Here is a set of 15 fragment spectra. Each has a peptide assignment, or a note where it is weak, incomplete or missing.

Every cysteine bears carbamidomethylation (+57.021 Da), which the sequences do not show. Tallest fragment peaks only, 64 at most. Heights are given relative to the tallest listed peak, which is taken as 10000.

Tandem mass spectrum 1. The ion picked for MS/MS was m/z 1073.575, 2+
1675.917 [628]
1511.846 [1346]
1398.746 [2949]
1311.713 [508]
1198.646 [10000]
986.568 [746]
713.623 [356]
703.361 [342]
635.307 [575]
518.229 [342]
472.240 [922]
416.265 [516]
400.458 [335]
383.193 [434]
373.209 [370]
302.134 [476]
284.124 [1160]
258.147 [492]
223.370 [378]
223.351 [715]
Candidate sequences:
1) DVSVAYISLPDLAVTADLQR [90%]
PTMs: none
Molecular formula: C95H156N24O32
Protein: Uncharacterized protein (NVIE_020690, A0A060HIC9)
Organism: Nitrososphaera viennensis
Peak labels: 416.265 -> y(3), 703.361 -> y(6), 986.568 -> y(9), 1198.646 -> y(11), 1311.713 -> y(12), 1398.746 -> y(13), 1511.846 -> y(14), 302.134 -> b(3), 472.240 -> b(5), 635.307 -> b(6), 284.124 -> b(3)-H2O, 383.193 -> b(4)-H2O, 258.147 -> internal SVA

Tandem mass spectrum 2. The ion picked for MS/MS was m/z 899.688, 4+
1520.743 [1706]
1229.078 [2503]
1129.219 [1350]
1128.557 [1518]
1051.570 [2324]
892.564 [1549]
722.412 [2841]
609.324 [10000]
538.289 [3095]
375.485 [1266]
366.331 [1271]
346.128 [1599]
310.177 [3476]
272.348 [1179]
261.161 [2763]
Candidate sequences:
1) VLSEEPWSVLGKQQQHDDMSSYSELLAEVYK [60%]
Peak labels: 310.177 -> y(2), 538.289 -> y(4), 609.324 -> y(5), 722.412 -> y(6), 1051.570 -> y(9), 346.128 -> internal SEE

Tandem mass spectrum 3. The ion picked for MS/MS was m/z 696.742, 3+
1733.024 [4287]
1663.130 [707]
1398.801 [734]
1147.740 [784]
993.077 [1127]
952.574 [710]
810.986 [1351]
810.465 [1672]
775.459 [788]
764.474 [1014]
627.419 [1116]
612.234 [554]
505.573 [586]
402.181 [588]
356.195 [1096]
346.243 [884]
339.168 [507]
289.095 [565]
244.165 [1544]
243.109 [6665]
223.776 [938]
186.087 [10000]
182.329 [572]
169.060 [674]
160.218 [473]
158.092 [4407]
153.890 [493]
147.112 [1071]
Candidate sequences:
1) NAGILACQILAAKHPAIAKK [90%]
PTMs: only the fixed ones
Molecular formula: C93H162N28O24S
Protein: N5-carboxyaminoimidazole ribonucleotide mutase (purE1, A0A060HNC4)
Organism: Nitrososphaera viennensis
Peak labels: 147.112 -> y(1), 346.243 -> y(3), 627.419 -> y(6), 764.474 -> y(7), 1147.740 -> y(11), 810.465 -> y(15)++, 1733.024 -> y(16), 186.087 -> b(2), 243.109 -> b(3), 356.195 -> b(4), 169.060 -> b(2)-NH3, 339.168 -> b(4)-NH3, 158.092 -> a(2), 289.095 -> internal CQ, 402.181 -> internal CQI

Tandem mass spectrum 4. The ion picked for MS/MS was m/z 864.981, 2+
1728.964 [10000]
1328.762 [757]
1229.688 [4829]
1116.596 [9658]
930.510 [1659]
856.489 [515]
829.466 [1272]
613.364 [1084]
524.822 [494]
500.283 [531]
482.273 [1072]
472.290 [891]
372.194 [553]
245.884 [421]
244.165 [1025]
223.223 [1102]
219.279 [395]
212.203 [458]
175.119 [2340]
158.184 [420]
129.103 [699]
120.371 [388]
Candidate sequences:
1) KGNTVIWTHYLAAVR [90%]
PTMs: none
Molecular formula: C80H125N23O20
Protein: Putative CPISPR-associated protein (NVIE_017360, A0A060HKK0)
Organism: Nitrososphaera viennensis
Peak labels: 175.119 -> y(1), 829.466 -> y(7), 930.510 -> y(8), 1116.596 -> y(9), 1229.688 -> y(10), 1328.762 -> y(11), 500.283 -> b(5), 613.364 -> b(6), 482.273 -> b(5)-H2O, 472.290 -> a(5), 1728.964 -> precursor

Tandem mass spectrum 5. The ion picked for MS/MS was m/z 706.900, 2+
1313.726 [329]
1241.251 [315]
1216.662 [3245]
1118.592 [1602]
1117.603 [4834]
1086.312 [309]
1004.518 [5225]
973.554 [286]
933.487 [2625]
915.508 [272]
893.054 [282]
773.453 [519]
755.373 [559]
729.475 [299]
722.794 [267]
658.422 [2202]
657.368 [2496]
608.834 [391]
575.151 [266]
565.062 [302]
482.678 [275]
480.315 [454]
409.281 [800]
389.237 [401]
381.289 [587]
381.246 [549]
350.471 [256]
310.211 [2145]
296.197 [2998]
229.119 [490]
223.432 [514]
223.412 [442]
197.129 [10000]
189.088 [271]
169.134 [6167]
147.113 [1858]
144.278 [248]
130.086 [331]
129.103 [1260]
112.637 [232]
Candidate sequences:
1) VPVLACDLRLEK [99%]
PTMs: only the fixed ones
Molecular formula: C62H109N17O18S
Protein: UPF0284 protein NVIE_002360 (NVIE_002360, A0A060HMM6)
Organism: Nitrososphaera viennensis
Peak labels: 147.113 -> y(1), 389.237 -> y(3), 658.422 -> y(5), 773.453 -> y(6), 933.487 -> y(7), 1004.518 -> y(8), 1117.603 -> y(9), 1216.662 -> y(10), 608.834 -> y(10)++, 1313.726 -> y(11), 657.368 -> y(11)++, 197.129 -> b(2), 296.197 -> b(3), 409.281 -> b(4), 480.315 -> b(5), 755.373 -> b(7), 129.103 -> y(1)-H2O, 130.086 -> y(1)-NH3, 169.134 -> a(2), 381.289 -> a(4), 229.119 -> internal DL, 310.211 -> internal PVL, 381.246 -> internal PVLA

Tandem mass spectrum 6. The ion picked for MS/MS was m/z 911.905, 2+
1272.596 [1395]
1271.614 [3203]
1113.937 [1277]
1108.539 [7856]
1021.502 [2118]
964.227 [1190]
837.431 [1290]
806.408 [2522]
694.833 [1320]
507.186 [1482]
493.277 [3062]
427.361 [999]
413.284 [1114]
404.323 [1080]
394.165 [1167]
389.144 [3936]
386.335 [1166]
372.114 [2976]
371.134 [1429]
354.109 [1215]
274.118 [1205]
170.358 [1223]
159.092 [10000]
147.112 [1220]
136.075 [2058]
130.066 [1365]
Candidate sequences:
1) WSDYYSSQGQQAFQK [99%]
PTMs: none
Molecular formula: C82H111N21O27
Protein: Uncharacterized protein (NVIE_022030, A0A060HIR4)
Organism: Nitrososphaera viennensis
Peak labels: 147.112 -> y(1), 493.277 -> y(4), 806.408 -> y(7), 1021.502 -> y(9), 1108.539 -> y(10), 1271.614 -> y(11), 274.118 -> b(2), 389.144 -> b(3), 371.134 -> b(3)-H2O, 136.075 -> immonium Y, 159.092 -> immonium W

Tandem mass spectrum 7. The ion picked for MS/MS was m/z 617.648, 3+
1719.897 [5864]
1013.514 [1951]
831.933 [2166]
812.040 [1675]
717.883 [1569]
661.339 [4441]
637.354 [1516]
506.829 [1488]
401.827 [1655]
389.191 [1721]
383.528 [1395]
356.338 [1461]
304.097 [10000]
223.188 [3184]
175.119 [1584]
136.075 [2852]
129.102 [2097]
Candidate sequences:
1) MGDILELYLDDRLER [90%]
PTMs: none
Molecular formula: C80H131N21O27S
Protein: (R)-citramalate synthase (cimA, A0A060HCK4)
Organism: Nitrososphaera viennensis
Peak labels: 175.119 -> y(1), 661.339 -> y(10)++, 717.883 -> y(11)++, 831.933 -> y(13)++, 1719.897 -> y(14), 304.097 -> b(3), 136.075 -> immonium Y

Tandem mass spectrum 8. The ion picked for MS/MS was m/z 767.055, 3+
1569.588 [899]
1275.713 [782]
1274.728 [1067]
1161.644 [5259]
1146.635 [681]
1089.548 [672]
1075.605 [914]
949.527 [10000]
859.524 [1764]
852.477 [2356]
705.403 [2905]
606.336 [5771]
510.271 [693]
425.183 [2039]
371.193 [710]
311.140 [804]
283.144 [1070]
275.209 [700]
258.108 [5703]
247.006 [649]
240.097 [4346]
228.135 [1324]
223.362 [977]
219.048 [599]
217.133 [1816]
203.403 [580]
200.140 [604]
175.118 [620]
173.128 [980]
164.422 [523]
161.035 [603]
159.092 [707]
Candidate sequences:
1) YFNLVQNIDNEPFVGNFLR [90%]
PTMs: none
Molecular formula: C107H155N27O30
Protein: Poly(3-hydroxyalkanoate) polymerase subunit PhaC (phaC, A0A060HGM9)
Organism: Nitrososphaera viennensis
Peak labels: 175.118 -> y(1), 606.336 -> y(5), 705.403 -> y(6), 852.477 -> y(7), 949.527 -> y(8), 311.140 -> b(2), 425.183 -> b(3), 1089.548 -> b(9)-H2O, 283.144 -> a(2), 200.140 -> internal NL-CO, 228.135 -> internal NL

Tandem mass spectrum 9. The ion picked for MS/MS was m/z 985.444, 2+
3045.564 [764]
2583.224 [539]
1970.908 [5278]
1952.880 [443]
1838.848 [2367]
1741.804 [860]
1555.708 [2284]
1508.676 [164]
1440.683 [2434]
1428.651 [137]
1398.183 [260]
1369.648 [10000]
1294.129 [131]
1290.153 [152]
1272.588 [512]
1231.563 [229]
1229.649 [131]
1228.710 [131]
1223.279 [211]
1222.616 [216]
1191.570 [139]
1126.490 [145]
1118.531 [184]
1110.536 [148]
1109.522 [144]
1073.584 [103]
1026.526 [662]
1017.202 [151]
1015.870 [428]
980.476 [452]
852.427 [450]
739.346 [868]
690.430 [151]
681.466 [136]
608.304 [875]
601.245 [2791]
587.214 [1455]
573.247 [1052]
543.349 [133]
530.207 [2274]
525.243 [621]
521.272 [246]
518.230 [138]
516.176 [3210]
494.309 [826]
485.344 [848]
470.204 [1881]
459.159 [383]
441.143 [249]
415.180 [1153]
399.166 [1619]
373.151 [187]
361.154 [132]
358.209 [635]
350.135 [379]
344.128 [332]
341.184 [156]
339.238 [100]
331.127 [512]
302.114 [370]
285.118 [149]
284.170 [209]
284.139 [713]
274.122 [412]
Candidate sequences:
1) MPWDAPYEQIMSYNPK [99%]
PTMs: none
Molecular formula: C90H128N20O26S2
Protein: Carbamoyl phosphate synthase small chain (carA, A0A060HHP4)
Organism: Nitrososphaera viennensis
Peak labels: 358.209 -> y(3), 521.272 -> y(4), 608.304 -> y(5), 739.346 -> y(6), 852.427 -> y(7), 1109.522 -> y(9), 1272.588 -> y(10), 1369.648 -> y(11), 1440.683 -> y(12), 1555.708 -> y(13), 1741.804 -> y(14), 1838.848 -> y(15), 415.180 -> b(3), 530.207 -> b(4), 601.245 -> b(5), 341.184 -> y(3)-NH3, 573.247 -> a(5), 284.139 -> internal PW, 302.114 -> internal WD, 373.151 -> internal WDA, 399.166 -> internal PWD, 470.204 -> internal PWDA

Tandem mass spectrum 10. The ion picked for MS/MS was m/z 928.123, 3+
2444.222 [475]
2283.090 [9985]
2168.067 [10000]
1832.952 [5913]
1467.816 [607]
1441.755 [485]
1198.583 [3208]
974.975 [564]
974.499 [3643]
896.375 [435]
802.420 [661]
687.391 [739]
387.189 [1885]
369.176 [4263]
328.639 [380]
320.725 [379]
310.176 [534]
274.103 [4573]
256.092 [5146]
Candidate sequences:
1) DASILDGYDSPFLVLASTDDRELNR [90%]
PTMs: none
Molecular formula: C120H188N32O44
Protein: precorrin-2 dehydrogenase (NVIE_000720, A0A060HFV2)
Organism: Nitrososphaera viennensis
Peak labels: 687.391 -> y(5), 802.420 -> y(6), 1832.952 -> y(16), 974.499 -> y(17)++, 2168.067 -> y(19), 2283.090 -> y(20), 1198.583 -> y(21)++, 274.103 -> b(3), 387.189 -> b(4), 256.092 -> b(3)-H2O, 369.176 -> b(4)-H2O

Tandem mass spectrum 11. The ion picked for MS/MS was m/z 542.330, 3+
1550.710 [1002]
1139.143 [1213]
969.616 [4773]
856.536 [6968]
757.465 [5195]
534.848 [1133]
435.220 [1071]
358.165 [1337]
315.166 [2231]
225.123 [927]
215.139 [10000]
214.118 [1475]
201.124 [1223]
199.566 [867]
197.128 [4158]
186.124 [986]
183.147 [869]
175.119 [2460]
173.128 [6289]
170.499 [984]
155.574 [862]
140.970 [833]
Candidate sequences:
1) EISLNVLVNQVLKR [90%]
PTMs: none
Molecular formula: C72H129N21O21
Protein: Uncharacterized protein (NVIE_003980, A0A060HLY3)
Organism: Nitrososphaera viennensis
Peak labels: 175.119 -> y(1), 757.465 -> y(6), 856.536 -> y(7), 969.616 -> y(8), 534.848 -> y(9)++, 225.123 -> b(2)-H2O, 215.139 -> a(2), 173.128 -> internal IS-CO, 186.124 -> internal NV-CO, 201.124 -> internal IS, 214.118 -> internal NV, 315.166 -> internal SLN

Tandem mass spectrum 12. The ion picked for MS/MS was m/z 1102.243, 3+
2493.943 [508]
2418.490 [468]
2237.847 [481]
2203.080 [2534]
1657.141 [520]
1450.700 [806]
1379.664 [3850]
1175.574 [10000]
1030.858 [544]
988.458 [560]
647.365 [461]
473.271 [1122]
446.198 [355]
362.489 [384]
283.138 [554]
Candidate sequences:
1) VKKPVIVEDDGLYVDALAGFPGQYSSYVFK [60%]
Peak labels: 1175.574 -> y(10), 1379.664 -> y(12), 1450.700 -> y(13), 647.365 -> b(12)++, 283.138 -> internal PGQ

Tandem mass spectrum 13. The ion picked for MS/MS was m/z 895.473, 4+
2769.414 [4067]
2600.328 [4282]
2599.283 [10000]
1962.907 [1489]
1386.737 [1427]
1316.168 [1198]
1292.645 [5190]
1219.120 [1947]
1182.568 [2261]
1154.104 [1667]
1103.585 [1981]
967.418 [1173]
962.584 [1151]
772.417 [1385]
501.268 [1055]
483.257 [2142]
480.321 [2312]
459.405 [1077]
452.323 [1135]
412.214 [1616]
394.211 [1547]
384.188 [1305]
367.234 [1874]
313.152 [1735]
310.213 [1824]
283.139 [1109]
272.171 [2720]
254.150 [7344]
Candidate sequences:
1) VTAASAPVLGIYETDSTGFLAQLDVRDLEKATAR [60%]
Peak labels: 1103.585 -> y(20)++, 1154.104 -> y(21)++, 2769.414 -> y(25), 501.268 -> b(6), 254.150 -> b(3)-H2O, 483.257 -> b(6)-H2O, 310.213 -> internal PVL, 367.234 -> internal PVLG, 480.321 -> internal PVLGI

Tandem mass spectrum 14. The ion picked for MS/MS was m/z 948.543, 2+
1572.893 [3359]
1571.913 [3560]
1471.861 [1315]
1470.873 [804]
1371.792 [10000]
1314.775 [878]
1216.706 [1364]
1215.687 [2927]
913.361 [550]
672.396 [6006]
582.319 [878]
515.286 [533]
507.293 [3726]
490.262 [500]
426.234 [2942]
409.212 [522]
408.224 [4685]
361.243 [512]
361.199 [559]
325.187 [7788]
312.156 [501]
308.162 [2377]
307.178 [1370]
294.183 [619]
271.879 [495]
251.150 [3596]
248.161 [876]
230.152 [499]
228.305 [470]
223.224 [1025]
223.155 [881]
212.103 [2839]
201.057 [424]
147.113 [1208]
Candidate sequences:
1) NPITVGVSLNTKPDVLTK [99%]
PTMs: none
Molecular formula: C84H146N22O27
Protein: DUF541 domain-containing protein (NVIE_006880, A0A060HH59)
Organism: Nitrososphaera viennensis
Peak labels: 147.113 -> y(1), 248.161 -> y(2), 361.243 -> y(3), 672.396 -> y(6), 1215.687 -> y(11), 1314.775 -> y(12), 1371.792 -> y(13), 1470.873 -> y(14), 1571.913 -> y(15), 212.103 -> b(2), 325.187 -> b(3), 426.234 -> b(4), 582.319 -> b(6), 230.152 -> y(2)-H2O, 307.178 -> b(3)-H2O, 308.162 -> b(3)-NH3, 408.224 -> b(4)-H2O, 409.212 -> b(4)-NH3, 507.293 -> b(5)-H2O, 312.156 -> internal PDV

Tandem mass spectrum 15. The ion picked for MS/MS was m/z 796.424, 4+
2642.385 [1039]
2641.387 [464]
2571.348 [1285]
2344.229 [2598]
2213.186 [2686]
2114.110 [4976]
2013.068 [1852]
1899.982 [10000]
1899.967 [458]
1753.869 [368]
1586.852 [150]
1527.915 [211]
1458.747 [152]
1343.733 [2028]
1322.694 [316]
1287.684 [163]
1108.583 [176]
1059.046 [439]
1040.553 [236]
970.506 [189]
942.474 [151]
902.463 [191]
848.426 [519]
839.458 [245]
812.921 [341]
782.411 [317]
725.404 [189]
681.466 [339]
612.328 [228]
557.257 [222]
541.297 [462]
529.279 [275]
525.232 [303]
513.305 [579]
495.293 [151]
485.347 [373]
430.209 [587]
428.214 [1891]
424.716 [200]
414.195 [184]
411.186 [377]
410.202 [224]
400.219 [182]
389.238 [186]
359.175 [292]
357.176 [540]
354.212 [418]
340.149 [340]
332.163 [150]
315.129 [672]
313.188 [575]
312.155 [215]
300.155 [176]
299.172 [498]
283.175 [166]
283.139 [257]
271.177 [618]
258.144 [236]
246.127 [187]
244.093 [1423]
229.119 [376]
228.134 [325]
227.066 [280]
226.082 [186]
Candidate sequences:
1) LAQDIAGGLMVTLPSEKDFRGPETGPLLEK [90%]
PTMs: none
Molecular formula: C141H232N36O45S
Protein: 4-hydroxybutyryl-CoA dehydratase (NVIE_017160, A0A060HL93)
Organism: Nitrososphaera viennensis
Peak labels: 389.238 -> y(3), 1040.553 -> y(10), 1343.733 -> y(12), 1458.747 -> y(13), 1586.852 -> y(14), 1899.982 -> y(17), 2013.068 -> y(18), 2114.110 -> y(19), 2213.186 -> y(20), 2344.229 -> y(21), 2571.348 -> y(24), 2642.385 -> y(25), 313.188 -> b(3), 428.214 -> b(4), 541.297 -> b(5), 612.328 -> b(6), 839.458 -> b(9), 970.506 -> b(10), 258.144 -> y(2)-H2O, 410.202 -> b(4)-H2O, 411.186 -> b(4)-NH3, 400.219 -> a(4), 513.305 -> a(5), 228.134 -> internal GGL, 229.119 -> internal DI, 244.093 -> internal QD, 299.172 -> internal IAGG, 300.155 -> internal DIA, 315.129 -> internal AQD, 332.163 -> internal MVT, 357.176 -> internal QDI, 359.175 -> internal GGLM, 557.257 -> internal PSEKD

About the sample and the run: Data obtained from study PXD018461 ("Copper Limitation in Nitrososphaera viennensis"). The sample analysed here came from Nitrososphaera viennensis EN76. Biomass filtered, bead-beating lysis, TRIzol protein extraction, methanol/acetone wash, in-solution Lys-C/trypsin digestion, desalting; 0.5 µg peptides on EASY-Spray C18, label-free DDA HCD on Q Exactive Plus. Protease for the digest: trypsin. For these measurements the instrument was Q Exactive Plus. Where isotope peaks gave a fragment's charge, it was converted to its singly charged m/z.